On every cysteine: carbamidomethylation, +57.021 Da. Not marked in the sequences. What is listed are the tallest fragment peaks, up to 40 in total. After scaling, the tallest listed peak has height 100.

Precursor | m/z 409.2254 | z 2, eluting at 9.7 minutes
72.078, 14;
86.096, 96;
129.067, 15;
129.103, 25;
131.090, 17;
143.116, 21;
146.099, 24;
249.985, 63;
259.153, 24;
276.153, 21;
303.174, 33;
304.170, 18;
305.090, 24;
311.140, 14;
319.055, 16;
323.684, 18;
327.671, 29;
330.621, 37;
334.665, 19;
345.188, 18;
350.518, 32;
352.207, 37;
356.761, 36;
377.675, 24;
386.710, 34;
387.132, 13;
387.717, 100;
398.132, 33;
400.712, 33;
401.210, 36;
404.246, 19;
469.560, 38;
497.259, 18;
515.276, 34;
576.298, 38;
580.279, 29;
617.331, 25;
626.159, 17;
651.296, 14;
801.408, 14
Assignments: y2 +EK (276.153), y4 +EK[Carbamyl] (576.298), b2 +AG (129.067), y1-H2O (129.103), p-NH3 2+ (400.712), imm. L/I (86.096)
Candidate: AGLEK[Carbamyl]EK 0.30

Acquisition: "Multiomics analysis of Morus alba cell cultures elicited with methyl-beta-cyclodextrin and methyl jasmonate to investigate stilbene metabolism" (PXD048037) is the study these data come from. Sample: Morus alba. Conditions of this sample: material: suspension culture cells; extract: total protein, phenol extraction, tryptic digest. Protein digestion was performed with trypsin. Instrument and fragmentation method: 6550 iFunnel Q-TOF LC/MS, CID.